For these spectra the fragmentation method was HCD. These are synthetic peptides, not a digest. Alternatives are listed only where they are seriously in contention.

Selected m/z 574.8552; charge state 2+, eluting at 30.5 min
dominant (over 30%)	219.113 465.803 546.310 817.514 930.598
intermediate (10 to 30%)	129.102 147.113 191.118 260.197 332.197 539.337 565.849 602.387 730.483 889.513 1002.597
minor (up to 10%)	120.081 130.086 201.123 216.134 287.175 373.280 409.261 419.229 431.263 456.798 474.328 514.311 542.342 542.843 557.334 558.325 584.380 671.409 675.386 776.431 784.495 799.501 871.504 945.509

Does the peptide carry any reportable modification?
No, none.

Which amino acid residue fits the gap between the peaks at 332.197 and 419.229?
Here the gap is 87.032, a match for serine (S) with its residue mass of 87.032.

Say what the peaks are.
mz,ion
147.113,y1
260.197,y2
373.280,y3
474.328,y4
602.387,y5
730.483,y6
817.514,y7
409.261,y7^2+
930.598,y8
465.803,y8^2+
539.337,y9^2+
219.113,b2
332.197,b3
419.229,b4
675.386,b6
776.431,b7
889.513,b8
1002.597,b9
129.102,y1-18
130.086,y1-17
584.380,y5-18
799.501,y7-18
456.798,y8-18^2+
871.504,b8-18
191.118,a2
565.849,parent-18^2+
201.123,int. IS
216.134,int. SK
120.081,Imm-F

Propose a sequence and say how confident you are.
AFISKQTLLK - near certain

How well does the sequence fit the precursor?
Theoretical m/z 574.8555; mass error -0.6 ppm.

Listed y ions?
y1, y2, y3, y4, y5, y6, y7, y8 and y9.